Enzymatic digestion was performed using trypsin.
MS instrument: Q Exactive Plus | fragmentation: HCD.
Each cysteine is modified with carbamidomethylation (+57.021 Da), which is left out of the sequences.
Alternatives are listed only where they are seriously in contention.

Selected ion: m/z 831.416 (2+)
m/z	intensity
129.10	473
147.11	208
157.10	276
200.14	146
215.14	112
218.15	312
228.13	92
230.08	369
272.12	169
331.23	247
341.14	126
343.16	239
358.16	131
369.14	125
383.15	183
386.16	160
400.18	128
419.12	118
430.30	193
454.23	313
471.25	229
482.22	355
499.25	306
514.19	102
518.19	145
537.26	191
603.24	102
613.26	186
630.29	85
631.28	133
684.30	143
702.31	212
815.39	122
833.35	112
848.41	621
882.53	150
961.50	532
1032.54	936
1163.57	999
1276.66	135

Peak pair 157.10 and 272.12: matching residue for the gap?
The residue matching the gap of 115.02 is aspartate (D), residue mass 115.03.

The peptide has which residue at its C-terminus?
K = lysine.

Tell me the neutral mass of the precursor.
1660.817 Da; that is (m/z − 1.00728) times 2.

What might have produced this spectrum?
1. GVDNLMAICEEVIAK	firm

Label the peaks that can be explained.
- 147.11: y_1
- 218.15: y_2
- 331.23: y_3
- 430.30: y_4
- 848.41: y_7
- 961.50: y_8
- 1032.54: y_9
- 1163.57: y_10
- 1276.66: y_11
- 157.10: b_2
- 272.12: b_3
- 386.16: b_4
- 499.25: b_5
- 630.29: b_6
- 200.14: y_2-H2O
- 369.14: b_4-NH3
- 482.22: b_5-NH3
- 613.26: b_6-NH3
- 684.30: b_7-NH3
- 129.10: a_2
- 471.25: a_5
- 228.13: internal NL
- 230.08: internal DN
- 343.16: internal DNL
- 358.16: internal EEV
- 419.12: internal CEE
- 518.19: internal CEEV

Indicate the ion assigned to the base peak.
What appears at m/z 1163.57 is y_10, namely the last 10 residues (MAICEEVIAK), charge 1+.

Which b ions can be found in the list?
b2, b3, b4, b5 and b6.

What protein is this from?
Cysteine synthase (AXG93_1200s1410, A0A176WJR5), residues 162 to 176.

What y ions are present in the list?
y1, y2, y3, y4, y7, y8, y9, y10 and y11.